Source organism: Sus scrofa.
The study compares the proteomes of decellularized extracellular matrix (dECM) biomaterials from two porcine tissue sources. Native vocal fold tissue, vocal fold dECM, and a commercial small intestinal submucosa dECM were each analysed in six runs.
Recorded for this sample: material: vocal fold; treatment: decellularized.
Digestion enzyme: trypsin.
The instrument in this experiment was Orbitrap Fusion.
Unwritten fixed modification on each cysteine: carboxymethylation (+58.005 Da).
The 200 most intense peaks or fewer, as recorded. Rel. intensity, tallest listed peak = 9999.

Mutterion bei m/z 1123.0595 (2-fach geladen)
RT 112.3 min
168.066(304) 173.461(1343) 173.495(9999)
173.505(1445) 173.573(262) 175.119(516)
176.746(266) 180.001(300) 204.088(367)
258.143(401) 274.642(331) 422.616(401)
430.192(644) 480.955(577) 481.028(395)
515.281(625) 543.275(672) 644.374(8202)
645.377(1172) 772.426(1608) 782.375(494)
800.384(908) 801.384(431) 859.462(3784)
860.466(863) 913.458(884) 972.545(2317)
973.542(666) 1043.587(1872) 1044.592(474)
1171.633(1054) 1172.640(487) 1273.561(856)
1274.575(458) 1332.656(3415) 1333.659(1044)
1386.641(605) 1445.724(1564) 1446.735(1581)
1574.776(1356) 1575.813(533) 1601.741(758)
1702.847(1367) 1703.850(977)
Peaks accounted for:
y1+	175.119
y6+	644.374
y7+	772.426
y8+	859.462
y9+	972.545
y10+	1043.587
y11+	1171.633
y12+	1332.656
y13+	1445.724
y14+	1574.776
y15+	1702.847
b5+	430.192
b6+	543.275
b8+	800.384
b9+	913.458
b12+	1273.561
b13+	1386.641
b15+	1601.741
b8-H2O+	782.375
a3+	258.143
a6+	515.281
y6+ 13C	645.377
b8+ 13C	801.384
y8+ 13C	860.466
y9+ 13C	973.542
y10+ 13C	1044.592
y11+ 13C	1172.640
b12+ 13C	1274.575
y12+ 13C	1333.659
y13+ 13C	1446.735
y15+ 13C	1703.850
Assignment: LGDSGIQELCQALSQPGTTLR (99%)
Modified residues: only the fixed ones
Elemental formula: C93H157N27O35S
Theoretical neutral mass: 2244.1056 Da
Precursor error: -0.5 ppm
Intensity explained: 72%
Observed mass: 2244.104 Da
Stretches of unproven order: L1-G5, P16-L20